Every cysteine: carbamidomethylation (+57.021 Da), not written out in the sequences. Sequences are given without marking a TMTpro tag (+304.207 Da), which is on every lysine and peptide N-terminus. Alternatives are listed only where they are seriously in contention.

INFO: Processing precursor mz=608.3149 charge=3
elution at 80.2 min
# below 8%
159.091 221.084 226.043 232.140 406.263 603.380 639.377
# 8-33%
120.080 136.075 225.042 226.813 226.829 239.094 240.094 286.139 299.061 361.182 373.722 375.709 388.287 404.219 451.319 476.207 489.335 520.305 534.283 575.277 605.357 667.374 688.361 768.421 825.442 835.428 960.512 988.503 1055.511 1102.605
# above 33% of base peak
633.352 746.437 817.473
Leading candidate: TNFTGYFLVDEGR
Confidence in the match: 0.99
PTMs: only the fixed ones
Calculated monoisotopic mass: 1821.9222 Da
Precursor mass error: +0.4 ppm
Matched intensity: 43%
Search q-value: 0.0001
Source protein: YkuD domain-containing protein (Bd1176, Q6MNR2)
Species: Bdellovibrio bacteriovorus
Residues the ladder does not order: G12-R13
Matched peaks: 232.14 (y2 +GR); 361.18 (y3 +E); 476.21 (y4 +D); 575.28 (y5 +V); 688.36 (y6 +L); 835.43 (y7 +F); 1055.51 (y9 +GY); 406.26 (b1 +T); 520.31 (b2 +N); 667.37 (b3 +F); 768.42 (b4 +T); 825.44 (b5 +G); 988.50 (b6 +Y); 639.38 (a3); 960.51 (a6); 120.08 (immonium F); 136.08 (immonium Y)

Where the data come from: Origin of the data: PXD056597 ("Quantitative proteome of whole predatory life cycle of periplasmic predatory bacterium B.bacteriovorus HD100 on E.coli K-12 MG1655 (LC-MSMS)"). The biological material was derived from Bdellovibrio bacteriovorus HD100. Digestion enzyme: trypsin. The peptides were measured on Orbitrap Fusion Lumos.